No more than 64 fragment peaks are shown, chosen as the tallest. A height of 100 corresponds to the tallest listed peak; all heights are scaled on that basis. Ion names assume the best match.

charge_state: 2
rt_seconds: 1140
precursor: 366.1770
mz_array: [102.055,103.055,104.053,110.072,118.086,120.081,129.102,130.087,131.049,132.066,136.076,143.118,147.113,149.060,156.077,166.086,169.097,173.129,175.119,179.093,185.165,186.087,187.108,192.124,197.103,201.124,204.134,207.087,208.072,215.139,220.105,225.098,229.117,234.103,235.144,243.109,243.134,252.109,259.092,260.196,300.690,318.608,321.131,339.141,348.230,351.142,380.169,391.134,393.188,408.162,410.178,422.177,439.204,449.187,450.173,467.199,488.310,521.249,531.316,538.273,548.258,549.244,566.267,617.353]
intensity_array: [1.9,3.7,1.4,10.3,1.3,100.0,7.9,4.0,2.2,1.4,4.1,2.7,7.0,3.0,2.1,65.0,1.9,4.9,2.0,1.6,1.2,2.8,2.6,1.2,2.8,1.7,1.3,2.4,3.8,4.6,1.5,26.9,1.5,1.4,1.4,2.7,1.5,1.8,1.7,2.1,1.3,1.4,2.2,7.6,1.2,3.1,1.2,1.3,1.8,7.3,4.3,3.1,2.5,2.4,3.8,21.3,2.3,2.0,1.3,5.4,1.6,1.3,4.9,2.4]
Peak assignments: 166.086: y1, 225.098: b2, 339.141: b3, 410.178: b4, 467.199: b5, 234.103: b5++, 566.267: b6, 207.087: b2-H2O, 321.131: b3-H2O, 449.187: b5-H2O, 450.173: b5-NH3, 548.258: b6-H2O, 549.244: b6-NH3, 197.103: a2, 439.204: a5, 538.273: a6, 186.087: NA internal, 243.109: NAG internal, 252.109: HN internal, 380.169: HNAG internal, 110.072: Imm-H, 120.081: Imm-F
Proposed sequence: SHNAGVF
Estimated confidence: fairly high, 95%
Mods: none
Elemental formula: C32H46N10O10
Error: -0.5 ppm
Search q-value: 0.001
Precursor neutral mass: 730.339 Da
Cleavage: one end was not made by the enzyme

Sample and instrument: Enzyme: trypsin. Fragmentation: HCD; instrument: Q Exactive HF.